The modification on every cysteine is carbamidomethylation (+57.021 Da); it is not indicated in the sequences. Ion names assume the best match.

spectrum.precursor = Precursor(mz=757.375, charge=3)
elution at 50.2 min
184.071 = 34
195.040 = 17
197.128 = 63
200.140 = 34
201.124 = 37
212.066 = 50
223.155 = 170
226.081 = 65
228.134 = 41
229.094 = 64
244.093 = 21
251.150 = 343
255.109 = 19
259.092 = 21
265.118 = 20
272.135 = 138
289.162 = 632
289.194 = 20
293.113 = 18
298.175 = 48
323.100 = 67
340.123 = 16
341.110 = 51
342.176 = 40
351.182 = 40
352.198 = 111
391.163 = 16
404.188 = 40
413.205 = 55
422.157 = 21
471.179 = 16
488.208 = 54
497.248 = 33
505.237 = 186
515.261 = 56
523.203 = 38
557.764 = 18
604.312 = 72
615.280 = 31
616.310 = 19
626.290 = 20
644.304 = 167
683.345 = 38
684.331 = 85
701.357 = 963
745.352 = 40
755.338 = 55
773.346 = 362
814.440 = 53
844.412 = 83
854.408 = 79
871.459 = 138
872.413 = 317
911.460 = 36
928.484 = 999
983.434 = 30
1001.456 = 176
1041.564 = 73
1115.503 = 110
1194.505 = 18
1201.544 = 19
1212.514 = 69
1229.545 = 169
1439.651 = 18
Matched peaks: 928.484 = y9, 701.357 = y6, 289.162 = y2, 773.346 = b6, 251.150 = b2, 872.413 = b7, 505.237 = y4, 1001.456 = b8, 223.155 = a2, 1229.545 = b10, 644.304 = b5, 871.459 = y8, 272.135 = y2-NH3, 352.198 = b3, 1115.503 = b9, 684.331 = y6-NH3, 854.408 = b7-H2O, 1041.564 = y10, 1212.514 = b10-NH3, 226.081 = EN-H2O internal, 229.094 = NN internal, 197.128 = PV internal, 515.261 = b4, 755.338 = b6-H2O, 413.205 = PVTD internal, 488.208 = y4-NH3, 814.440 = y7, 298.175 = PVT internal, 228.134 = NI internal, 404.188 = y3, 745.352 = a6, 342.176 = y6-H2O^2+, 351.182 = y6^2+, 523.203 = TYEE internal, 683.345 = y6-H2O, 201.124 = VT internal, 911.460 = y9-NH3, 200.140 = NI-CO internal, 497.248 = b4-H2O, 615.280 = b10^2+, 259.092 = EE internal, 244.093 = EN internal, 422.157 = YEE internal, 265.118 = TY internal, 626.290 = b5-H2O, 1201.544 = a10, 616.310 = a5, 1439.651 = b13-NH3, 293.113 = YE internal
Proposed sequence: HLTYEEVENNIGGLPVTDNR (confidence 99%)
Mods: none
Elemental formula: C97H152N28O35
Intensity explained: 92%
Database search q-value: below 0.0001
Protein match: EF-hand domain-containing protein (LMXM_36_3620, E9ATE1)
Residues: 14-33
Stretches of unproven order: H1-L2, P15-V16, N19-R20

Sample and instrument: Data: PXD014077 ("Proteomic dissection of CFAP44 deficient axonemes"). The sample under study is from Leishmania mexicana MHOM/GT/2001/U1103. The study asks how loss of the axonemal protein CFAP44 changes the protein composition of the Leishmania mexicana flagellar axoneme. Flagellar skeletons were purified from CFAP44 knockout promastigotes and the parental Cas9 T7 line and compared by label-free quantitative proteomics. Sample details: strain: MHOM/GT/2001/U1103 Cas9 T7; material: flagellar skeletons (axonemes) of promastigotes; genotype: parental (Cas9 T7); extract: detergent- and salt-insoluble flagellar skeleton fraction. Protease for the digest: trypsin. Tandem mass spectra were obtained on Q Exactive by means of HCD fragmentation.